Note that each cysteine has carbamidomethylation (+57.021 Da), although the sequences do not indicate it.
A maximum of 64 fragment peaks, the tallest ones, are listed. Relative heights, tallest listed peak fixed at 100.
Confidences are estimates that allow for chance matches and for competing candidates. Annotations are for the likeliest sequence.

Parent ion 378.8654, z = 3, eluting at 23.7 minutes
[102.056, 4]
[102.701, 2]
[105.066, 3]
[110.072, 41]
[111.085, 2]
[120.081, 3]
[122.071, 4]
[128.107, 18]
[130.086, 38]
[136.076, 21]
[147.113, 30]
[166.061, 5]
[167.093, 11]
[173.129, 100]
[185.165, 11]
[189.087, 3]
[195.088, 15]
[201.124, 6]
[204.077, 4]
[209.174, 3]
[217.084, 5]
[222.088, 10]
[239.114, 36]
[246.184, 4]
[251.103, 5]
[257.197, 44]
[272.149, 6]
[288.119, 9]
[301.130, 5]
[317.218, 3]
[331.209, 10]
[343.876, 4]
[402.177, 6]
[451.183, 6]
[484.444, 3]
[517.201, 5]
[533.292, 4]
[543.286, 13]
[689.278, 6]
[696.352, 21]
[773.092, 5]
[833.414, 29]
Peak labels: 147.11 y_1 | 246.18 y_2 | 317.22 y_3 | 533.29 y_5 | 696.35 y_6 | 833.41 y_7 | 201.12 b_2 | 130.09 y_1-17 | 173.13 a_2 | 239.11 internal TH | 251.10 internal YS | 288.12 internal SEA | 301.13 internal HY | 402.18 internal THY | 451.18 internal YSEA | 517.20 internal HYSE | 102.06 E immonium | 110.07 H immonium | 136.08 Y immonium
Putative peptide: SITHYSEAVK
Estimated probability: 99%
Alternatives: none close
Mods: none; Elemental formula: C50H79N13O17; Mass error: +2.4 ppm; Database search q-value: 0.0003; Stretches of unproven order: S1-I2, S6-E7

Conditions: Conditions of this sample: organism: Treponema pedis; material: cell pellet. The proteins underwent trypsin digestion. The data come from Q Exactive.